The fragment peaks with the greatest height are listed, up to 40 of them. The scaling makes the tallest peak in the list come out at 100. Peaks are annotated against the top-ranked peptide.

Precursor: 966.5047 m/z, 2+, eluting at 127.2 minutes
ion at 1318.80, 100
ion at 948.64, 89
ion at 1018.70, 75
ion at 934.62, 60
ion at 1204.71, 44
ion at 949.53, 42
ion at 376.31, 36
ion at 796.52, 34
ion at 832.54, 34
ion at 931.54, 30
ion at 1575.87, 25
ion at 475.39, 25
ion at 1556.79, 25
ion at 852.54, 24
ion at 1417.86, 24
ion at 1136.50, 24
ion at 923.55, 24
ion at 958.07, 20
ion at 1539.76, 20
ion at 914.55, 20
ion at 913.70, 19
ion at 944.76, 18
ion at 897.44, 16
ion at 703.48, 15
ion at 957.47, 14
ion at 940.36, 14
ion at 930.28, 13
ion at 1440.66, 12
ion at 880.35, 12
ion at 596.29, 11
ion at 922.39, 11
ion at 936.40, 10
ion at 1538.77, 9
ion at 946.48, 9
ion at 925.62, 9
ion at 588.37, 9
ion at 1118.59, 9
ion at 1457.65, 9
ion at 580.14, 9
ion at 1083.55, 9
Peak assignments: 1318.80 [y9] | 1018.70 [y7] | 1204.71 [y8] | 376.31 [y1] | 832.54 [y5] | 931.54 [y6] | 1575.87 [y12] | 475.39 [y2] | 1556.79 [b14] | 852.54 [y13^2] | 1417.86 [y10] | 1539.76 [b14-NH3] | 914.55 [y6-NH3 or b8] | 897.44 [b8-NH3] | 703.48 [y4] | 957.47 [parent-H2O^2] | 1440.66 [b13-NH3] | 596.29 [b6-H2O] | 1538.77 [b14-H2O] | 588.37 [y3] | 1457.65 [b13] | 1083.55 [b10-NH3]
First choice: NNQGTVNWSVEDIVK(+229.16)
Match confidence: 99%
Modified residues: a TMT 6/10/11-plex tag on K15
Share of listed intensity explained: 58%
Bonds covered: 12 of 14
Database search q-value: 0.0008
Precursor neutral mass: 1930.995 Da

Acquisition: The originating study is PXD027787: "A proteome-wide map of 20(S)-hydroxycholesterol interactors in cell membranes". The sample under study is from Mus musculus. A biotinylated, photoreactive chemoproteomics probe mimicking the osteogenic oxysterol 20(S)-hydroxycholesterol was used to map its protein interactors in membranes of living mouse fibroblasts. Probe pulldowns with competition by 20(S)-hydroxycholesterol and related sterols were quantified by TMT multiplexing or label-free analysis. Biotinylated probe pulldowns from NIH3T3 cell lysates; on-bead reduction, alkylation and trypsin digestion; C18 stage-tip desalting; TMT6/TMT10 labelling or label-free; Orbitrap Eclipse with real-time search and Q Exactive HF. Experimental condition: strain: NIH3T3; material: cell lysate; extract: biotinylated 20(S)-hydroxycholesterol probe pulldown; method: TMT6plex labelling, real-time search. Digestion of the proteins employed trypsin. Fragmentation type: CID. Fragment tolerance: 0.5 m/z.